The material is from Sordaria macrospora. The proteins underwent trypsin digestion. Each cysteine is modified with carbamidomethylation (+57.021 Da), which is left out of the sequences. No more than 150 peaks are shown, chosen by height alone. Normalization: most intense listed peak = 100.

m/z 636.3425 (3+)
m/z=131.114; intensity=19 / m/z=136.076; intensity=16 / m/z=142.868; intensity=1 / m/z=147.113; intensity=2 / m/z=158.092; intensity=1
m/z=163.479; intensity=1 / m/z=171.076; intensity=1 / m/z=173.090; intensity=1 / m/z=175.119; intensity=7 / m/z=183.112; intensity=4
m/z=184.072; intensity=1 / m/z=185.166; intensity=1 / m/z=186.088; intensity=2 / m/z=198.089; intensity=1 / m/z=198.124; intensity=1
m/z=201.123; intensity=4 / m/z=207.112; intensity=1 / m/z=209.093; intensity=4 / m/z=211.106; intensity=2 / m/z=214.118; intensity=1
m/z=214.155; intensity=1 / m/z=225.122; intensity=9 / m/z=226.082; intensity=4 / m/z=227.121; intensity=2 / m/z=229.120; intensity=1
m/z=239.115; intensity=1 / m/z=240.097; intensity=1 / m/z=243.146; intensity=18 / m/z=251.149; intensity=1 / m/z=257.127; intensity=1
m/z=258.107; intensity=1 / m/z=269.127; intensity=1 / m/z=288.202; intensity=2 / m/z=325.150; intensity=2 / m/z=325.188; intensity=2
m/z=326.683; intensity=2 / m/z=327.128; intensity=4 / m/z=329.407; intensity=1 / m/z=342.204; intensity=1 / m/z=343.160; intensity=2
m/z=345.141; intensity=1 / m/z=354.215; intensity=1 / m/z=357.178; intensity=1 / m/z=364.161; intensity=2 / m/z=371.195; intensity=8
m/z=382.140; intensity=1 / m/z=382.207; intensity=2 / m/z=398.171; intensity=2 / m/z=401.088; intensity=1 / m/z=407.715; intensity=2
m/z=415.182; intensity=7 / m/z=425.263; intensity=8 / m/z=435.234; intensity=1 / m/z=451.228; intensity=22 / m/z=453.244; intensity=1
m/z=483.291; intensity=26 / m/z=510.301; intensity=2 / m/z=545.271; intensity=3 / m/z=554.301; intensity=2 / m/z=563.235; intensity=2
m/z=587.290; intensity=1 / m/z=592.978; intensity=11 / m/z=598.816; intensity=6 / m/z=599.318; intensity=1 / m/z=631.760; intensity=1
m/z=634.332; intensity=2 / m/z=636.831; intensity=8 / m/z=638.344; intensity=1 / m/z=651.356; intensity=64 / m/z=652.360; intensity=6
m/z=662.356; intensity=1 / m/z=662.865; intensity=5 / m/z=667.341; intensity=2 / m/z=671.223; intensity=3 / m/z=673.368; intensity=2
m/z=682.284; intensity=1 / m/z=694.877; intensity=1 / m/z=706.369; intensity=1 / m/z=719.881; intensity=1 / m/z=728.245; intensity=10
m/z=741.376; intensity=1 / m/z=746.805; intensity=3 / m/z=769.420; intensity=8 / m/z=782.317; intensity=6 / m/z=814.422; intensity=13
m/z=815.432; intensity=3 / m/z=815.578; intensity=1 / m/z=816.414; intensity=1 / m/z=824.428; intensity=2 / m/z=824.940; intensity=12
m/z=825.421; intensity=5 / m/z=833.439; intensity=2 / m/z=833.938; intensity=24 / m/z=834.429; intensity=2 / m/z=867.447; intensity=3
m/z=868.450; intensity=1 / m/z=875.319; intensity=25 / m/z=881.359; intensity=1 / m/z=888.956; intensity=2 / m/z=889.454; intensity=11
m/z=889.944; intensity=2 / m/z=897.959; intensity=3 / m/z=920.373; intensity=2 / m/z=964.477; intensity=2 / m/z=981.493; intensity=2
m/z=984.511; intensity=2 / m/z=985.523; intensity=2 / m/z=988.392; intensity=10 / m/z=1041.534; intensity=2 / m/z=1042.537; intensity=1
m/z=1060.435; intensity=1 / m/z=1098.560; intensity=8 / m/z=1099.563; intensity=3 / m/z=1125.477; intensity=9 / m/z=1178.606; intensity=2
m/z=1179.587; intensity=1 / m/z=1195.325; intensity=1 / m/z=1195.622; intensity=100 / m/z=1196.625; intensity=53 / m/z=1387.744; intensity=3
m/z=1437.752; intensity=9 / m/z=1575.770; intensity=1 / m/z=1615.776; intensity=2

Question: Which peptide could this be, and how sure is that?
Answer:
  LQEVNKPGGGLYPEHLR 99%

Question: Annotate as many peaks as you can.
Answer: 136.076: Imm-Y, 158.092: y1-NH3, 175.119: y1, 201.123: int EV-CO, 211.106: int EV-H2O, 214.118: int VN, 214.155: a2, 225.122: b2-NH3, 229.120: int EV, 240.097: int QE-H2O, 243.146: int NK, 251.149: int HL, 258.107: int QE, 288.202: y2, 325.150: int EVN-H2O, 343.160: int EVN, 357.178: int QEV, 364.161: int PEH, 371.195: b3, 382.207: int PGGGL, 407.715: y6²⁺, 425.263: y3, 453.244: b9-H2O²⁺, 545.271: int PGGGLY, 554.301: y4, 634.332: y5-NH3, 651.356: y5, 652.360: y5 M+1, 662.356: y12²⁺, 814.422: y6, 815.432: y6 M+1, 824.428: y15-H2O²⁺, 824.940: y15-NH3²⁺, 833.439: y15²⁺, 888.956: y16-NH3²⁺, 984.511: y8, 985.523: y8 M+1, 1041.534: y9, 1042.537: y9 M+1, 1098.560: y10, 1099.563: y10 M+1, 1178.606: y11-NH3, 1195.622: y11, 1196.625: y11 M+1, 1437.752: y13

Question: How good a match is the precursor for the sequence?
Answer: From the calculated m/z, 636.3426, an error of -0.2 ppm follows.

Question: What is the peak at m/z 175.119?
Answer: The ion at m/z 175.119 is y1, corresponding to the last residue (R), charge 1+.

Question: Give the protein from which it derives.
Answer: GST C-terminal domain-containing protein (SMACR_05712, A0A8S8ZVB8), residues 151 to 167.